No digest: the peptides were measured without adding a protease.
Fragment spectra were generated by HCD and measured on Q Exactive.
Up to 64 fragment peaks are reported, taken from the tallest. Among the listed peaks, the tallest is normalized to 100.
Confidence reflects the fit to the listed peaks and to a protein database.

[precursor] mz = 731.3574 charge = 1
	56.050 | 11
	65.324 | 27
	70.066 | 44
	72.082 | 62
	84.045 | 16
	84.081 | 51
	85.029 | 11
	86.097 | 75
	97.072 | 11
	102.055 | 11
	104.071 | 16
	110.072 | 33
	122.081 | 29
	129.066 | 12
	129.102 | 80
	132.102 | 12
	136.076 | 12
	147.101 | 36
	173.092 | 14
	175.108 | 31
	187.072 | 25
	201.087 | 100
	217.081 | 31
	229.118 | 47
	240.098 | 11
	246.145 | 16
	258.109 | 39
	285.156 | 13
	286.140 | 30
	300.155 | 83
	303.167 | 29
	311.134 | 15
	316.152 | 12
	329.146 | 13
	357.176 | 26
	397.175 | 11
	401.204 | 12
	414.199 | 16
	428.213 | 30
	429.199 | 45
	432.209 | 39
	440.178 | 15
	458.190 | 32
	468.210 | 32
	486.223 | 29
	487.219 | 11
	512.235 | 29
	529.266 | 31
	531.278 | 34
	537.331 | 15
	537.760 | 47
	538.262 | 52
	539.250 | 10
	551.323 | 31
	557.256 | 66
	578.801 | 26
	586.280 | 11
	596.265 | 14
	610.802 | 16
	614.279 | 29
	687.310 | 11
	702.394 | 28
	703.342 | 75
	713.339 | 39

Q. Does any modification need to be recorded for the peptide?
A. No, there is none to report.

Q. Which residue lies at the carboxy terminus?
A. Valine [V].

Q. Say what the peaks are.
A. 201.087 [b2], 300.155 [b3], 557.256 [b6], 72.082 [immonium V], 429.199 [b4], 258.109 [int EGA], 432.209 [y5], 531.278 [y6], 468.210 [b5-H2O], 529.266 [a6], 175.108 [y2], 286.140 [int VEG], 486.223 [b5], 614.279 [b7], 303.167 [y4], 357.176 [int VEGA], 246.145 [y3], 84.045 [immonium E-H2O], 414.199 [y5-H2O], 173.092 [a2], 596.265 [b7-H2O], 285.156 [y4-H2O], 401.204 [a4], 102.055 [immonium E], 586.280 [a7], 240.098 [int EGA-H2O], 539.250 [b6-H2O]

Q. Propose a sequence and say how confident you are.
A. AEVEGAGV, firm

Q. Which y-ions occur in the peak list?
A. y2, y3, y4, y5 and y6.